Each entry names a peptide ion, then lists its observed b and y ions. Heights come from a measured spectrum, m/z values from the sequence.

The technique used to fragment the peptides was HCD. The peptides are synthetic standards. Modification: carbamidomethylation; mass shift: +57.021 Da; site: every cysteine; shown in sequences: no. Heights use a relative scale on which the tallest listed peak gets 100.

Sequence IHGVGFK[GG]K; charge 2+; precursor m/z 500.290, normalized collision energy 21
147.113/3 "y1",
251.150/57 "b2",
308.172/6 "b3",
389.251/2 "y2",
407.240/9 "b4",
427.238/3 "b7++",
443.748/70 "y7++",
464.262/2 "b5",
536.319/1 "y3",
593.341/12 "y4",
692.409/7 "y5",
749.430/100 "y6",
853.468/5 "b7",
886.489/2 "y7"

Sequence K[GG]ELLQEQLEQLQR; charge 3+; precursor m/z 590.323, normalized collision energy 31
175.119/19 "y1",
272.664/1 "y4++",
299.682/3 "b4++",
303.178/25 "y2",
363.711/9 "b5++",
372.188/14 "b2",
393.727/5 "y6++",
416.262/29 "y3",
428.232/18 "b6++",
457.756/1 "y7++",
485.272/29 "b3",
492.261/8 "b7++",
544.320/60 "y4",
548.803/5 "b8++",
586.307/1 "y9++",
598.356/44 "b4",
613.325/6 "b9++",
673.363/100 "y5",
726.414/37 "b5",
786.447/68 "y6",
855.457/20 "b6",
914.505/16 "y7",
983.516/19 "b7",
1043.548/10 "y8",
1096.600/3 "b8",
1225.642/2 "b9"

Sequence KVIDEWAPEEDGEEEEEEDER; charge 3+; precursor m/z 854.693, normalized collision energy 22
304.162/8 "y2",
548.231/15 "y4",
677.274/15 "y5",
749.838/8 "b13++",
771.404/15 "b6",
806.316/23 "y6",
814.360/15 "b14++",
842.441/77 "b7",
860.819/100 "y14++",
896.337/15 "y15++",
935.359/23 "y7",
1064.401/23 "y8"

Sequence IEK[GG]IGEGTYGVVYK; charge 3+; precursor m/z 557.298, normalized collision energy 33
147.113/33 "y1",
243.134/38 "b2",
310.176/74 "y2",
364.703/15 "y6++",
409.245/47 "y3",
485.272/35 "b3",
508.313/13 "y4",
565.334/100 "y5",
728.398/82 "y6",
784.420/10 "b6",
829.445/21 "y7",
886.467/46 "y8",
1015.509/20 "y9",
1072.531/42 "y10",
1185.615/10 "y11"

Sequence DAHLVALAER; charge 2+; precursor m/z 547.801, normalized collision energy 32
175.119/15 "y1",
187.071/2 "b2",
304.162/2 "y2",
324.130/100 "b3",
375.199/8 "y3",
437.214/36 "b4",
454.769/68 "y8++",
488.283/12 "y4",
490.288/8 "y9++",
536.283/13 "b5",
559.320/50 "y5",
607.320/6 "b6",
658.388/85 "y6",
720.404/3 "b7",
771.472/59 "y7",
791.441/1 "b8",
908.531/3 "y8"

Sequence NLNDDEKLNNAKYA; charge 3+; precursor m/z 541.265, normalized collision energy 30
228.134/40 "b2",
253.118/45 "y2",
342.177/5 "b3",
381.213/18 "y3",
452.250/11 "y4",
461.261/7 "y8++",
525.783/13 "y9++",
566.293/8 "y5",
583.296/13 "y10++",
640.810/27 "y11++",
680.336/18 "y6",
697.831/100 "y12++",
754.373/9 "y13++",
793.420/14 "y7",
921.515/5 "y8"

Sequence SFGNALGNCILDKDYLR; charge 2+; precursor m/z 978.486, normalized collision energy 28
175.119/29 "y1",
235.108/14 "b2",
288.203/10 "y2",
292.129/8 "b3",
406.172/10 "b4",
451.266/56 "y3",
477.209/43 "b5",
566.293/25 "y4",
590.293/16 "b6",
647.315/3 "b7",
683.843/17 "y11++",
694.388/61 "y5",
740.385/28 "y12++",
761.358/3 "b8",
775.903/23 "y13++",
809.415/34 "y6",
832.925/15 "y14++",
861.436/64 "y15++",
921.388/8 "b9",
922.499/30 "y7",
934.970/10 "y16++",
1034.472/3 "b10",
1035.583/17 "y8",
1147.556/3 "b11",
1195.614/21 "y9",
1262.583/13 "b12",
1309.657/21 "y10",
1366.678/100 "y11",
1479.762/30 "y12",
1505.705/13 "b14",
1550.800/8 "y13"

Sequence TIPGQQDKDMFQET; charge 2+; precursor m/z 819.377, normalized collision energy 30
120.066/13 "y1",
215.139/26 "b2",
249.108/9 "y2",
377.167/13 "y3",
507.216/3 "y8++",
524.235/12 "y4",
571.245/4 "y9++",
635.274/5 "y10++",
712.312/100 "y12++",
768.854/2 "y13++",
898.398/9 "y7",
1013.424/9 "y8",
1114.520/5 "b10",
1141.483/6 "y9",
1326.563/8 "y11",
1423.616/32 "y12"

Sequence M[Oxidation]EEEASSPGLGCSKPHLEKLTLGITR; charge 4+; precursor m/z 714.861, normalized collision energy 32
175.119/19 "y1",
276.167/3 "y2",
277.085/41 "b2",
406.128/35 "b3",
446.272/22 "y4",
451.295/5 "y8++",
535.170/14 "b4",
559.356/14 "y5",
604.005/8 "y16+++",
606.208/8 "b5",
640.888/8 "y11++",
660.404/35 "y6",
660.707/3 "y18+++",
689.414/24 "y12++",
693.058/100 "y19+++",
722.068/22 "y20+++",
751.079/8 "y21+++",
773.488/24 "y7",
774.758/11 "y22+++",
796.978/14 "y14++",
817.772/8 "y23+++",
860.786/3 "y24+++",
876.993/16 "y15++",
905.504/65 "y16++",
962.046/11 "y17++",
990.557/24 "y18++",
1030.625/16 "y9",
1039.083/51 "y19++",
1082.599/8 "y20++",
1126.115/5 "y21++",
1143.710/8 "y10",
1161.634/3 "y22++",
1234.593/5 "b23++",
1377.821/24 "y12"

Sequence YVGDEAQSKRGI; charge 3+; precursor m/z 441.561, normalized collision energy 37
132.102/2 "y1",
189.123/2 "y2",
263.139/6 "b2",
280.679/3 "y5++",
344.709/5 "y6++",
345.224/22 "y3",
380.227/16 "y7++",
444.749/14 "y8++",
473.319/22 "y4",
502.262/8 "y9++",
530.773/27 "y10++",
560.352/100 "y5",
580.307/4 "y11++",
688.410/74 "y6",
759.447/63 "y7",
888.490/18 "y8",
1003.517/5 "y9",
1060.538/11 "y10"

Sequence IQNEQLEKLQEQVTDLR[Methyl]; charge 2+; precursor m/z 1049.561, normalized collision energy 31
189.135/11 "y1",
242.150/16 "b2",
302.219/100 "y2",
356.193/6 "b3",
417.246/2 "y3",
485.235/18 "b4",
518.293/11 "y4",
613.294/9 "b5",
617.362/8 "y5",
622.354/2 "y10++",
726.378/9 "b6",
745.420/16 "y6",
807.446/7 "y13++",
855.421/9 "b7",
871.968/8 "y14++",
874.463/18 "y7",
928.989/42 "y15++",
983.516/9 "b8",
993.019/15 "y16++",
1002.521/47 "y8",
1096.600/18 "b9",
1115.605/53 "y9",
1224.658/7 "b10",
1243.700/41 "y10",
1353.701/3 "b11",
1372.743/37 "y11",
1485.827/19 "y12",
1613.886/8 "y13",
1796.902/10 "b15"

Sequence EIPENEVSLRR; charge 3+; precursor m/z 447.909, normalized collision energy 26
175.119/1 "y1",
243.134/3 "b2",
315.706/1 "y5++",
437.249/7 "y7++",
501.770/10 "y8++",
550.296/100 "y9++"

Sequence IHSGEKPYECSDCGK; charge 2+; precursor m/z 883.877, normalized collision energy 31
204.134/15 "y2",
251.150/100 "b2",
338.182/29 "b3",
364.165/82 "y3",
479.192/16 "y4",
524.246/29 "b5",
652.341/33 "b6",
726.255/16 "y6",
758.806/47 "y13++",
827.335/91 "y14++",
1115.413/93 "y9",
1243.508/24 "y10",
1288.563/20 "b11",
1403.590/23 "b12",
1429.572/22 "y12",
1516.604/58 "y13"

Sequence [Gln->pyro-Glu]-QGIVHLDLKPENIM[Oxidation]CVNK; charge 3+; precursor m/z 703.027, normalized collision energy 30
147.113/24 "y1",
261.156/41 "y2",
282.145/4 "b3",
360.224/5 "y3",
381.213/3 "b4",
390.691/1 "y6++",
494.285/1 "b9++",
518.272/65 "b5",
520.255/16 "y4",
542.811/9 "b10++",
560.760/100 "y9++",
607.332/24 "b11++",
624.807/13 "y10++",
631.356/27 "b6",
664.354/11 "b12++",
667.290/22 "y5",
681.349/30 "y11++",
720.896/12 "b13++",
738.863/19 "y12++",
746.383/96 "b7",
780.374/10 "y6",
794.414/12 "b14++",
795.405/32 "y13++",
859.467/57 "b8",
863.934/26 "y14++",
874.429/8 "b15++",
894.417/19 "y7",
923.963/4 "b16++",
980.985/6 "b17++",
987.562/34 "b9",
1023.460/9 "y8",
1120.513/46 "y9",
1213.658/2 "b11",
1248.608/2 "y10",
1327.700/1 "b12",
1440.785/2 "b13",
1476.719/1 "y12"